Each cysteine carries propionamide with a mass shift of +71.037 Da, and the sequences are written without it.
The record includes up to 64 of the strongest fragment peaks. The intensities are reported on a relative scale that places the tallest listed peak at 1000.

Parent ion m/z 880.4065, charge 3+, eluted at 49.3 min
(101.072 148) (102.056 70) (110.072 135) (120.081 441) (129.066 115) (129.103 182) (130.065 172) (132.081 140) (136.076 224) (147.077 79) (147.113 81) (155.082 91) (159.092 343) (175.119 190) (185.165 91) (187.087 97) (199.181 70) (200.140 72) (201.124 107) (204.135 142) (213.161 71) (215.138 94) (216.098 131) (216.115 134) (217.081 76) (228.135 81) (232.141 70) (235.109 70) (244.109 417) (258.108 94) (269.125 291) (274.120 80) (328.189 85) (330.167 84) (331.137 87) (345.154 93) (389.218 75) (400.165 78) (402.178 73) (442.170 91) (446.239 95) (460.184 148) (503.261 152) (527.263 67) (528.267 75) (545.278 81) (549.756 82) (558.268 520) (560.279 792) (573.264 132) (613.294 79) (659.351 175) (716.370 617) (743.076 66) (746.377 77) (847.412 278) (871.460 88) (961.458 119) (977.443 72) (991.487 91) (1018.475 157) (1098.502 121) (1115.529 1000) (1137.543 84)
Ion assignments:
| m/z | ion |
|---|---|
| 147.113 | y(1) |
| 204.135 | y(2) |
| 389.218 | y(5) |
| 446.239 | y(6) |
| 503.261 | y(7) |
| 560.279 | y(8) |
| 659.351 | y(9) |
| 716.370 | y(10) |
| 847.412 | y(11) |
| 961.458 | y(12) |
| 1018.475 | y(13) |
| 1115.529 | y(14) |
| 558.268 | y(14)++ |
| 244.109 | b(2) |
| 345.154 | b(3) |
| 460.184 | b(4) |
| 573.264 | b(5) |
| 129.103 | y(1)-H2O |
| 1098.502 | y(14)-NH3 |
| 549.756 | y(14)-NH3++ |
| 442.170 | b(4)-H2O |
| 977.443 | b(9)-H2O |
| 216.115 | a(2) |
| 545.278 | a(5) |
| 129.066 | int GA |
| 155.082 | int PG |
| 215.138 | int IT |
| 216.098 | int SQ |
| 217.081 | int TD |
| 235.109 | int SF |
| 269.125 | int PGN |
| 274.120 | int SW |
| 330.167 | int TDI |
| 400.165 | int PGNM |
| 402.178 | int SWGA |
| 101.072 | immonium Q |
| 120.081 | immonium F |
| 159.092 | immonium W |
Rank 1: GWTDITSFSWGASQPGNMGVGGGGGAGK (0.99)
Modified residues: none | Monoisotopic mass: 2638.1870 Da | Mass error: +4.0 ppm | Intensity explained: 75% | Cleavages seen: 16 of 27 | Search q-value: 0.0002 | Precursor neutral mass: 2638.198 Da | Residues the ladder does not order: G1-W2, T6-Q14, G24-A26

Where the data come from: Enzyme used for proteolysis: trypsin. Which instrument? Q Exactive.